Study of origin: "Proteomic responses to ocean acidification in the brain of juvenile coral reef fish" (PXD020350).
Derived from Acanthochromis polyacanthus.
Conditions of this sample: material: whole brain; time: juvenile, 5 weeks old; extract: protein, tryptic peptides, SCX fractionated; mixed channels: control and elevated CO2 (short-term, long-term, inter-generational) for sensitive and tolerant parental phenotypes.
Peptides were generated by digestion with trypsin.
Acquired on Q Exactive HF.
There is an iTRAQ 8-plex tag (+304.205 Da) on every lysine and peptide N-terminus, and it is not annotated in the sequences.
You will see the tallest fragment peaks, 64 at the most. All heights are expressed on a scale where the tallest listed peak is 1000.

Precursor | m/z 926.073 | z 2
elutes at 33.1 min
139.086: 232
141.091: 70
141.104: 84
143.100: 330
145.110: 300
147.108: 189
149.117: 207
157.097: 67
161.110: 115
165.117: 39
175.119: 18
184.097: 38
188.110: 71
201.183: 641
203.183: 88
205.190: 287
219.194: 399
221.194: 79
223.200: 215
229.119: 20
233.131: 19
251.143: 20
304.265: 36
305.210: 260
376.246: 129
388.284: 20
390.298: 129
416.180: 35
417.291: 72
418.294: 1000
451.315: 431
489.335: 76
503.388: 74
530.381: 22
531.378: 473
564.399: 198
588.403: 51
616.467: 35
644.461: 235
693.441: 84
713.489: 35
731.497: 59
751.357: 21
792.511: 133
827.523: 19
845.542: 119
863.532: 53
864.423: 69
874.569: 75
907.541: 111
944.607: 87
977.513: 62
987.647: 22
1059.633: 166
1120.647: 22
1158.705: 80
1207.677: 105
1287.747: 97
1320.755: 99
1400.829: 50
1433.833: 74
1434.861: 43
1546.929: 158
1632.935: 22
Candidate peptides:
* LILSNVDVELK: 99%
Modifications: only the fixed ones
Elemental formula: C70[13C]14H147N19[15N]2O24
Explained intensity: 48%
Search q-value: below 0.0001
Measured neutral mass: 1850.131 Da
Stretches of unproven order: none
Marked peaks: 229.119 (internal VE), 305.210 (cleaved tag), 390.298 (a1), 418.294 (b1), 451.315 (y1), 503.388 (a2), 531.378 (b2), 564.399 (y2), 616.467 (a3), 644.461 (b3), 693.441 (y3), 713.489 (b4-H2O), 731.497 (b4), 792.511 (y4), 827.523 (b5-H2O), 845.542 (b5), 907.541 (y5), 944.607 (b6), 1059.633 (b7), 1120.647 (y7), 1158.705 (b8), 1207.677 (y8), 1287.747 (b9), 1320.755 (y9), 1400.829 (b10), 1433.833 (y10)